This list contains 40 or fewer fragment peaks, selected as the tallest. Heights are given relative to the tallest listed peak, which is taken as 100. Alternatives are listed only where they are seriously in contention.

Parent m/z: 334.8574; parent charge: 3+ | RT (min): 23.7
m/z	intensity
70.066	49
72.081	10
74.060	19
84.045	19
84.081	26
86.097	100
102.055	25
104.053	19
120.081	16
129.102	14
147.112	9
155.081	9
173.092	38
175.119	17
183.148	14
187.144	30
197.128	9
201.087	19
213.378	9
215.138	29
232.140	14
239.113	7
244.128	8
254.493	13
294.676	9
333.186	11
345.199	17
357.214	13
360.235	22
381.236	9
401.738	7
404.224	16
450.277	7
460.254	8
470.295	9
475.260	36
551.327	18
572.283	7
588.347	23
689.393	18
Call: AELTLDGRK
ID confidence: firm
Not ruled out: none
Formula: C42H75N13O15
Calculated mass: 1001.5506 Da
Matched intensity: 62%
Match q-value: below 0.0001
Observed mass: 1001.550 Da
Stretches of unproven order: A1-E2, G7-R8
Fragment ions: 147.112 y1, 74.060 y1²⁺, 360.235 y3, 475.260 y4, 588.347 y5, 294.676 y5²⁺, 689.393 y6, 345.199 y6²⁺, 401.738 y7²⁺, 201.087 b2, 129.102 y1-H2O, 173.092 a2, 187.144 int LT-CO, 197.128 int LT-H2O, 215.138 int LT, 84.045 Imm-E-H2O, 84.081 Imm-K-NH3, 86.097 Imm-L/I, 102.055 Imm-E
Likely interfering peptide: KDIIMATGR [z=3] - 175.119 y1, 232.140 y2, 244.128 b2, 333.186 y3, 357.214 b3, 404.224 y4, 470.295 b4

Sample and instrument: Taxonomy: Maribacter sp. MAR_2009_72. Recorded for this sample: strain: MAR_2009_72 (DSM 29384); material: cells; medium: HaHa_100V with 0.3 g/L casamino acids; treatment: galactose; dose: 2 g/L; time: harvest at OD600 0.25. Digest: trypsin. Which instrument and fragmentation? Q Exactive HF and HCD.